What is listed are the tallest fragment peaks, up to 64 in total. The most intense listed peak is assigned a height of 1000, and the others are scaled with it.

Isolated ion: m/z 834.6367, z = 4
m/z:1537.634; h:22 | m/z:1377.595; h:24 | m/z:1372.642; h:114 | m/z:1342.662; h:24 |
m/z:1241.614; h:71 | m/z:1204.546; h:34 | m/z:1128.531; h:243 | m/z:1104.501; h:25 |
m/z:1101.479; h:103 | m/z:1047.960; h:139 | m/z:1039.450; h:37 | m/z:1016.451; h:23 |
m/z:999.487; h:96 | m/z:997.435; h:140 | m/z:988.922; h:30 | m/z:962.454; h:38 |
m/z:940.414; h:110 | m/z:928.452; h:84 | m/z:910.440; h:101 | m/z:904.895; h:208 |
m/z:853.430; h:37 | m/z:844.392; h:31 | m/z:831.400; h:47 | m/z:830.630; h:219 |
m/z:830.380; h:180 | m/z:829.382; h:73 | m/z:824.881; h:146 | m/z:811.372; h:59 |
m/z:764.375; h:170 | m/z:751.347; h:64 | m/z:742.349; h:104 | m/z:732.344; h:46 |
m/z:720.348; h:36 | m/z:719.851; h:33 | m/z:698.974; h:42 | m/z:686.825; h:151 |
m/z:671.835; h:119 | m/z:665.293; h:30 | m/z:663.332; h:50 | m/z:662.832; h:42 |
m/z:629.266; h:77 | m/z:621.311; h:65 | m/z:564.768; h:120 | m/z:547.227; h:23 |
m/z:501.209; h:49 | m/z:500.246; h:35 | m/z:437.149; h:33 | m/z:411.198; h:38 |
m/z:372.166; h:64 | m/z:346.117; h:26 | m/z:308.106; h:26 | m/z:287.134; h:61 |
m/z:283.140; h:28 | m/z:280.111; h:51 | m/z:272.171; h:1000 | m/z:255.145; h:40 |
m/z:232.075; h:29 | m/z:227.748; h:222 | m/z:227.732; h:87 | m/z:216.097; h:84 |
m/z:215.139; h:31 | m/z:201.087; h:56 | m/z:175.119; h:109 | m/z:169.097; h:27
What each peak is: 169.097 (internal PA), 175.119 (y1), 201.087 (internal AE), 215.139 (internal IT), 216.097 (internal TN), 232.075 (internal AC[Carbamidomethyl]), 255.145 (y2-NH3), 272.171 (y2), 280.111 (internal C[Carbamidomethyl]F-CO), 283.140 (internal PAN), 287.134 (internal TNA), 308.106 (internal C[Carbamidomethyl]F), 346.117 (internal NAC[Carbamidomethyl]), 372.166 (b3), 411.198 (internal PANQ), 437.149 (internal C[Carbamidomethyl]FE), 500.246 (b9 2+), 501.209 (b4), 547.227 (y4), 564.768 (b10 2+), 621.311 (b11 2+), 629.266 (b5), 662.832 (b12-H2O 2+), 663.332 (b12-H2O 2+ 13C), 665.293 (y16 3+), 671.835 (b12 2+), 686.825 (y11 2+), 698.974 (y17 3+), 719.851 (b13-H2O 2+), 720.348 (b13-NH3 2+), 732.344 (y5), 742.349 (b6), 751.347 (y12 2+), 764.375 (b14 2+), 811.372 (b7-H2O), 824.881 (y13 2+), 829.382 (b7), 830.380 (parent-NH3 4+), 830.630 (parent-NH3 4+ 13C), 844.392 (b15 2+), 904.895 (y14 2+), 910.440 (b8-H2O), 928.452 (b8), 940.414 (y15 2+), 962.454 (y7), 988.922 (y16-NH3 2+), 997.435 (y16 2+), 999.487 (b9), 1039.450 (y17-NH3 2+), 1047.960 (y17 2+), 1104.501 (y18 2+), 1128.531 (b10), 1204.546 (y9), 1241.614 (b11), 1342.662 (b12), 1372.642 (y11)
Ranking:
- AYHEQLSVAEITNAC[Carbamidomethyl]FEPANQMVK[Carbamidomethyl]C[Carbamidomethyl]DPR - 0.90
PTMs: carbamidomethylation on C15, carbamidomethylation on K24 and carbamidomethylation on C25 | Monoisotopic mass: 3334.5169 Da | Precursor error: +0.2 ppm | Explained intensity: 90% | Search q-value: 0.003 | Residues the ladder does not order: A1-H3, P18-A19, N20-Q21, M22-V23, C25-D26

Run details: The digest was prepared with trypsin. Fragmentation by HCD.